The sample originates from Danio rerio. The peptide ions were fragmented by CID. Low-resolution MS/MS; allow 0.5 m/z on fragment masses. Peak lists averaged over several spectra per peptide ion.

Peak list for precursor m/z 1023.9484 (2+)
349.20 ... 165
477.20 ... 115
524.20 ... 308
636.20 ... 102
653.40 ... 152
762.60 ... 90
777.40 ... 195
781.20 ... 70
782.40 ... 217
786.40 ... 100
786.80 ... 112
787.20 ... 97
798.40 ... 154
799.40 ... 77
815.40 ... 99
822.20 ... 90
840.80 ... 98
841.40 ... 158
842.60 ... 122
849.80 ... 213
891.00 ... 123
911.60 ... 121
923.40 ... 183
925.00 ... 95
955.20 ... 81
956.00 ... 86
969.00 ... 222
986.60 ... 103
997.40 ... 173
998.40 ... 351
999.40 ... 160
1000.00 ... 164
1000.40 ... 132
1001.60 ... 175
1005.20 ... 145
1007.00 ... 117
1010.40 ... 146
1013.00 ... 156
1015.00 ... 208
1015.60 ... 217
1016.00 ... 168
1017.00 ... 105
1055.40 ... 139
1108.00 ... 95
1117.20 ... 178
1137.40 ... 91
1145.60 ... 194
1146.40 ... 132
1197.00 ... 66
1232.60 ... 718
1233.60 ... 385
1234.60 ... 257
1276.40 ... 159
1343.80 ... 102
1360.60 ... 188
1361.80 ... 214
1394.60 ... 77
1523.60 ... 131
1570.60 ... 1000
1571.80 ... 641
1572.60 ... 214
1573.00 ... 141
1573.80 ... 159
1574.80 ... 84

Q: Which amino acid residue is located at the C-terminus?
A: R = arginine.

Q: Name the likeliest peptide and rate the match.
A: NSFQPLQSFSEEESMMR
ID confidence: very strong, 99%

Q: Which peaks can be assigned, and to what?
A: 349.20 = b3, 477.20 = b4, 524.20 = y4, 636.20 = y5-NH3, 653.40 = y5, 782.40 = y6, 798.40 = b7-NH3, 799.40 = b7-NH3 iso1, 815.40 = b7, 911.60 = y7, 923.40 = y15++, 998.40 = y8, 999.40 = y8 iso1, 1015.00 = parent-H2O++, 1145.60 = y9, 1146.40 = y9 iso1, 1232.60 = y10, 1233.60 = y10 iso1, 1360.60 = y11, 1394.60 = b12, 1523.60 = b13, 1570.60 = y13

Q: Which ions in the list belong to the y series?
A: y4, y5, y6, y7, y8, y9, y10, y11, y13 and y15.

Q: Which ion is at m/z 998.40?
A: The peak at m/z 998.40 belongs to y8, i.e. the last 8 residues (SEEESMMR), charge 1+.